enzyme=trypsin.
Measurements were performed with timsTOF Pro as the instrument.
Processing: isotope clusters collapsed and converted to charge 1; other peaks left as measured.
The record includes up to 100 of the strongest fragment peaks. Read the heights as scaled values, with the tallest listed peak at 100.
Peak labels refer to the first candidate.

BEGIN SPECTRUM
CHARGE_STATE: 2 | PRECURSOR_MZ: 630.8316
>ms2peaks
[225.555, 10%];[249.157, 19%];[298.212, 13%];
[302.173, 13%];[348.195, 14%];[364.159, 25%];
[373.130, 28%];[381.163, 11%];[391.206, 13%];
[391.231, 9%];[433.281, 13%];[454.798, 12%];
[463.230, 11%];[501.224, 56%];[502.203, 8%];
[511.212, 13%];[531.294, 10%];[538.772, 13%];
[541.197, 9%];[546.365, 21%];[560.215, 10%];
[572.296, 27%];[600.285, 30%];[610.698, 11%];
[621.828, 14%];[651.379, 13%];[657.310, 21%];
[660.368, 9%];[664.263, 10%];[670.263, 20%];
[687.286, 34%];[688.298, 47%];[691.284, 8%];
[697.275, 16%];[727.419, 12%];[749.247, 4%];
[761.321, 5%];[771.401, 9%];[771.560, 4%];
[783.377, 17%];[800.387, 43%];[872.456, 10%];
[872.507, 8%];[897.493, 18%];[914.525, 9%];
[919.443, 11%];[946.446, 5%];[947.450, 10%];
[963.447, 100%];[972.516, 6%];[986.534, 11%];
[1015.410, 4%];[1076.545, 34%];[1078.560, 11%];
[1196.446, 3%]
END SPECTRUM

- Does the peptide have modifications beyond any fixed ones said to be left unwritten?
  Yes; carbamidomethylation on C9.

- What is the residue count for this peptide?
  The peptide is 10 residues long.

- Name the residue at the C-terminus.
  K (lysine).

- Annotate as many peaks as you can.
  364.16 is y3+ +GC[+57.0215]K, 501.22 is y4+ +H, 800.39 is y6+ +LW, 963.45 is y7+ +Y, 1076.55 is y8+ +I, 538.77 is y8++, 298.21 is b3+ +ALI, 897.49 is b7+, 621.83 is p-H2O++, 381.16 is int(WHG), 463.23 is int(YLW), 541.20 is int(WHGC[+57.0215])

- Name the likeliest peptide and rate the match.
  1. ALIYLWHGC[+57.0215]K, high, 99%